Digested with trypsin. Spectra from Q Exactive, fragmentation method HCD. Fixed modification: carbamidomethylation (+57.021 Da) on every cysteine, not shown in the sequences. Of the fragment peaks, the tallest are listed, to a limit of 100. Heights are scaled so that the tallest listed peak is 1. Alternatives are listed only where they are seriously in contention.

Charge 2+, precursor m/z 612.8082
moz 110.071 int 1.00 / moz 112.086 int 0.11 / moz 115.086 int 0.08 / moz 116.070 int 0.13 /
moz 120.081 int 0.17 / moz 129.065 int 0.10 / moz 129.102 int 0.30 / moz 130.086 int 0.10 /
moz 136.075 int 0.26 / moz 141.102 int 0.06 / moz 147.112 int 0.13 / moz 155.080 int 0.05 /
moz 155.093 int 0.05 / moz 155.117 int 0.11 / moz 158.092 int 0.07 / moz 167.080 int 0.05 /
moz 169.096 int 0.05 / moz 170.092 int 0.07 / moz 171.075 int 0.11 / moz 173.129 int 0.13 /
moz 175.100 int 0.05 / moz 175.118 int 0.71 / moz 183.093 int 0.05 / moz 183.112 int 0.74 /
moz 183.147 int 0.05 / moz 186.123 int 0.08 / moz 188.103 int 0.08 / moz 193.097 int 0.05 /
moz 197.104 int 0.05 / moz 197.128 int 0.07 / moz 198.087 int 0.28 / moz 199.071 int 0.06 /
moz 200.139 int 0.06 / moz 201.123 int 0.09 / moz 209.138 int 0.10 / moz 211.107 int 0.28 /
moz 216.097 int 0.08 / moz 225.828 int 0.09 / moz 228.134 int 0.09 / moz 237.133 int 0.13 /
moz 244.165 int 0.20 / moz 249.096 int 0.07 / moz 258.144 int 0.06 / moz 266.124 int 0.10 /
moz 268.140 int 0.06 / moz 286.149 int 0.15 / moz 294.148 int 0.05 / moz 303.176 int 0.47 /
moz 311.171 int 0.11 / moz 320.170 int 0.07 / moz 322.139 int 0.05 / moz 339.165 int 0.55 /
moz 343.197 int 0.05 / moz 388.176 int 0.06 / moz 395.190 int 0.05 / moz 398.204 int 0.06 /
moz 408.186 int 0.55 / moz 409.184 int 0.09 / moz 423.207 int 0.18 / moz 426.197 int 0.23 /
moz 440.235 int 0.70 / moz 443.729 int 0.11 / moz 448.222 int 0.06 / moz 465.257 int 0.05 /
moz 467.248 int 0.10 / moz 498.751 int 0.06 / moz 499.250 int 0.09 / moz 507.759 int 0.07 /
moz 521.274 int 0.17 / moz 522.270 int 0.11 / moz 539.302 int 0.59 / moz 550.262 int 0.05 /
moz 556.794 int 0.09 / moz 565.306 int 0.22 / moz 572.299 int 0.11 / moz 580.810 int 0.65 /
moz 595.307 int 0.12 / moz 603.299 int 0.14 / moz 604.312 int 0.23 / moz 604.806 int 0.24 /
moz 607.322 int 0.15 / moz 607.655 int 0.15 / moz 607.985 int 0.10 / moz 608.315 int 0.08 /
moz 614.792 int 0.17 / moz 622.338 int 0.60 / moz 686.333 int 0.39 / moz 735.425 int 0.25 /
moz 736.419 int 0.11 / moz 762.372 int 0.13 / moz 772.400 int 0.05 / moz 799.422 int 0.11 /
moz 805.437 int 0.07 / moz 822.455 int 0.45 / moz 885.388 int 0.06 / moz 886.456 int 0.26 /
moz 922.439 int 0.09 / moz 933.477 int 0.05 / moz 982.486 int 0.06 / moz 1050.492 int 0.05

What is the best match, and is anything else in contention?
- [-17.0265]-QVQSLM[+15.9949]VHQR (confidence 0.99)

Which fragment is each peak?
110.071 imm(H), 183.112 a2, 175.118 y1, 440.235 y3, 580.810 parent-CH4SO++, 622.338 y5-CH4SO, 539.302 y4, 339.165 b3, 408.186 b4-H2O, 303.176 y2, 822.455 y7-CH4SO, 686.333 y5, 198.087 int QS-H2O, 211.107 b2, 886.456 y7, 735.425 y6-CH4SO, 426.197 b4, 423.207 y3-NH3, 521.274 b5-H2O, 286.149 y2-NH3, 237.133 int VH, 173.129 int SL-CO, 112.086 imm(R-NH3), 311.171 a3, 799.422 y6, 443.729 y7++, 209.138 int VH-CO, 266.124 int HQ, 499.250 y8-NH3++, 922.439 b8, 228.134 int VQ, 201.123 int SL, 188.103 int QS-CO, 216.097 int QS, 507.759 y8++, 158.092 y1-NH3, 398.204 a4, 498.751 y8-H2O++, 200.139 int VQ-CO, 1050.492 b9, 193.097 b2-H2O, 322.139 b3-NH3

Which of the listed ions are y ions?
y1, y2, y3, y4, y5, y6, y7 and y8.

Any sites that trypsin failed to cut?
No missed cleavages.